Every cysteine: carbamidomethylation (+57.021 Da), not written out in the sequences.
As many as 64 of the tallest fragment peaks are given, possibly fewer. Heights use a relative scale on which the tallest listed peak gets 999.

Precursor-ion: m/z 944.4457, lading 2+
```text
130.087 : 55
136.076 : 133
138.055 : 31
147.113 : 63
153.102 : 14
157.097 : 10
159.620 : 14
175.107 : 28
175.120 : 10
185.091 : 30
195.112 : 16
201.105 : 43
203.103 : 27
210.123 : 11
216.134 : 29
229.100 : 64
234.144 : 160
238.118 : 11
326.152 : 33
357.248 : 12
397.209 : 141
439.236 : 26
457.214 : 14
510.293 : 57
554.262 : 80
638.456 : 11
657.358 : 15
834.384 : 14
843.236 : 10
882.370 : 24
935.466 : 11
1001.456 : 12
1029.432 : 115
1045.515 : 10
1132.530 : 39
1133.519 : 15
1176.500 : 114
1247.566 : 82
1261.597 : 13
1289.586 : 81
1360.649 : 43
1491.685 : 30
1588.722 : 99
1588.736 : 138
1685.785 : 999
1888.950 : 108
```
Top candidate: TTPPMLDSD(-18.01)GSFFLYSK (possible, 55%) or TTPPMLDSDGS(-18.01)FFLYSK (unlikely, 20%) or TTPPMLD(-18.01)SDGSFFLYSK (unlikely, 5%) or something else (unlikely, 20%)
Observed mass: 1886.877 Da
Fragment matches (first sequence):
| m/z | ion |
|---|---|
| 147.11 | y1 |
| 234.14 | y2 |
| 510.29 | y4 |
| 657.36 | y5 |
| 1132.53 | y10 |
| 1247.57 | y11 |
| 1360.65 | y12 |
| 1588.74 | y14 |
| 1685.79 | y15 |
| 203.10 | b2 |
| 397.21 | b4 |
| 1491.69 | b14 |
| 130.09 | y1-NH3 |
| 216.13 | y2-H2O |
| 834.38 | y15-H2O++ |
| 185.09 | b2-H2O |
| 175.11 | a2 |
| 195.11 | internal-PP |
| 201.11 | internal-PM-CO |
| 229.10 | internal-PM |
| 326.15 | internal-PPM |
| 439.24 | internal-PPML |
| 457.21 | internal-PMLD |
| 554.26 | internal-PPMLD |
| 136.08 | immonium Y |

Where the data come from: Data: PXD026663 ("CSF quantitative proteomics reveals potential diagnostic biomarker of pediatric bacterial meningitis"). This sample is of Homo sapiens origin. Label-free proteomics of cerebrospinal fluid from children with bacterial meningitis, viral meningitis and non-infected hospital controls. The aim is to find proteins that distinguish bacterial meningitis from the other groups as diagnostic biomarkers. Recorded for this sample: material: cerebrospinal fluid. Enzymatic digestion was performed using trypsin. The mass spectrometer used for acquisition was Q Exactive. Peaks come from MaxQuant's processed lists, in which most multiply charged fragments are given as 1+.